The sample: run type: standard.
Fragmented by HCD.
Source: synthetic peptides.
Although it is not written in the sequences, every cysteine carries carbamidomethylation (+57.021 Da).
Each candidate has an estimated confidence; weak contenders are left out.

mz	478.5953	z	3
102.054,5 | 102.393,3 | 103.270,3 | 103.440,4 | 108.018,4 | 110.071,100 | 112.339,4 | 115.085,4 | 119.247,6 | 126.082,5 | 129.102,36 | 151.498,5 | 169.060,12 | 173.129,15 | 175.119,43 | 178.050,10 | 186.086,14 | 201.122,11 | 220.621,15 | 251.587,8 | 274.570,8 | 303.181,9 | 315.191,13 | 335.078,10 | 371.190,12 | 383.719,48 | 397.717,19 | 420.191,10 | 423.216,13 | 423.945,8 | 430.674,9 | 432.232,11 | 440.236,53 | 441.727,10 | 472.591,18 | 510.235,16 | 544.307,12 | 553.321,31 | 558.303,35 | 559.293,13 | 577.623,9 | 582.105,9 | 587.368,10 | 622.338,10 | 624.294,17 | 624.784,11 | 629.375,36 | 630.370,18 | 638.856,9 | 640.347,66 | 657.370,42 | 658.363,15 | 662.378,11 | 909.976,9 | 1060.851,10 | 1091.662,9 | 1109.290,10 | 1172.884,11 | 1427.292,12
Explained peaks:
110.071	immonium H
173.129	SI-CO internal
175.119	y1
201.122	SI internal
220.621	y3++
303.181	y2
397.717	b7++
423.216	y3-NH3
432.232	b8-H2O++
440.236	y3
472.591	prec-H2O+++
553.321	y4
558.303	b5
622.338	y5-H2O
629.375	a6
630.370	y10++
640.347	y5
657.370	b6
Proposed sequence: SSIRNVHSIHQR, probability 0.99
PTMs: none | Share of listed intensity explained: 55% | Stretches of unproven order: I3-N5